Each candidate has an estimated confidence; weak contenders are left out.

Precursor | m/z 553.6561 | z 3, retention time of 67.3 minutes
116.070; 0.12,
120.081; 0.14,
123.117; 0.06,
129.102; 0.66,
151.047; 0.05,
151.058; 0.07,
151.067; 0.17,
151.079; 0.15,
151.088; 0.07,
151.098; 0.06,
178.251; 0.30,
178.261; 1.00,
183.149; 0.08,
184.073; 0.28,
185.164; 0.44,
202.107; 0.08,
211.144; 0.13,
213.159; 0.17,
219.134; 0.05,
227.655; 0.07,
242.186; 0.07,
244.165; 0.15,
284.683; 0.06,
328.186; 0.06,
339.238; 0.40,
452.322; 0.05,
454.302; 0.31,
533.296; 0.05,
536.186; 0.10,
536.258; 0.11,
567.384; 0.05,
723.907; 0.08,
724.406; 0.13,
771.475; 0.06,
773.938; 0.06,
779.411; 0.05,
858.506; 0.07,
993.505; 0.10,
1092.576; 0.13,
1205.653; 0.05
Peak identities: y1 +P 116.070, y2 +K 244.165, y4 +PL 454.302, y4(2+) 227.655, y5 +I 567.384, y7 +GF 771.475, y8 +S 858.506, y13(2+) 723.907, b2 +IV 213.159, b3 +D 328.186, b10 1092.576, b11 +I 1205.653, y3-H2O 339.238, a2 185.164, int IPLK 452.322, Imm-F 120.081, y13(2+) isotope 724.406
Top hit: IVDVKM[Oxidation]VSGFIPLKP
Probability correct: 99%
Formula: C78H131N17O20S
Share of listed intensity explained: 39%
Bond coverage: 8 of 14
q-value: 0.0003
Observed mass: 1657.946 Da
Order not fixed by the main ion series: I1-V2, V4-V7, G9-F10, P12-L13

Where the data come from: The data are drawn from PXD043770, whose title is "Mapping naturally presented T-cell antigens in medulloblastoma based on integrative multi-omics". Source species: Homo sapiens. Immunopeptidomics atlas of medulloblastoma: HLA class I and class II peptides were immunoprecipitated from tumors of patients and sequenced by LC-MS/MS to find tumor-associated antigens, compared against a benign immunopeptidome database and integrated with transcriptomic and epigenetic data. Each tumor gives HLA class I and, for some, class II eluates, often with repeated injections. Recorded for this sample: material: brain tumor tissue; clinical group: medulloblastoma; extract: HLA class II immunoprecipitation (Tü39 and L243). No protease digestion was performed before the peptides were measured. The instrument was Orbitrap Fusion Lumos, and the fragmentation method was HCD.